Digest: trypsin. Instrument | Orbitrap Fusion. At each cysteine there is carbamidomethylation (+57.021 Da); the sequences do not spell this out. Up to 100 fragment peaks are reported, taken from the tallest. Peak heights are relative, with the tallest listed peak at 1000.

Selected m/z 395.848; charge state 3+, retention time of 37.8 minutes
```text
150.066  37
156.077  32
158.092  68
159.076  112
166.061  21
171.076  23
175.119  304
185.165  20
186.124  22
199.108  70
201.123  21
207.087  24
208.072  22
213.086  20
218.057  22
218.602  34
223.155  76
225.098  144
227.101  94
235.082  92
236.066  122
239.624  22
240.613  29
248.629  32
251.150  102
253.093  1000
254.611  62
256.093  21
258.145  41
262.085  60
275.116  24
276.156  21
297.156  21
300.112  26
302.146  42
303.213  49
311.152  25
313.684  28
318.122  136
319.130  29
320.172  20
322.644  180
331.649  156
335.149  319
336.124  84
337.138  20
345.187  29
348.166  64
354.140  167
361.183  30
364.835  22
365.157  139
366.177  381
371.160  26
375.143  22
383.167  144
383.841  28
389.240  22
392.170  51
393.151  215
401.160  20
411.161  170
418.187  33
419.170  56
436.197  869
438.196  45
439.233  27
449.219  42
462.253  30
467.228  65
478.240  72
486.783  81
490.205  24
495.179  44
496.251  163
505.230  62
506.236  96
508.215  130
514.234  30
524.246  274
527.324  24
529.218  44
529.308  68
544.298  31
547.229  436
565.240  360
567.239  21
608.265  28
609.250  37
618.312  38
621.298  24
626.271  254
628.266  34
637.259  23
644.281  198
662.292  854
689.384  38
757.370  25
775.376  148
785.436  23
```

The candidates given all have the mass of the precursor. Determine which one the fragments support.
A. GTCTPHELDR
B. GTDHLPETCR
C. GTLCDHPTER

(B)

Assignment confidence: 99%
Annotated peaks:
175.119,y1
335.149,y2
436.197,y3
218.602,y3^2+
565.240,y4
662.292,y5
331.649,y5^2+
775.376,y6
514.234,y8^2+
159.076,b2
411.161,b4
524.246,b5
621.298,b6
311.152,b6^2+
158.092,y1-NH3
318.122,y2-NH3
418.187,y3-H2O
419.170,y3-NH3
547.229,y4-H2O
644.281,y5-H2O
322.644,y5-H2O^2+
757.370,y6-H2O
505.230,y8-H2O^2+
256.093,b3-H2O
393.151,b4-H2O
506.236,b5-H2O
302.146,b6-H2O^2+
383.167,a4
496.251,a5
199.108,internal-PE-CO
223.155,internal-HL-CO
225.098,internal-DH-CO
227.101,internal-PE
251.150,internal-HL
253.093,internal-DH
262.085,internal-TC
354.140,internal-TDH
366.177,internal-DHL
467.228,internal-TDHL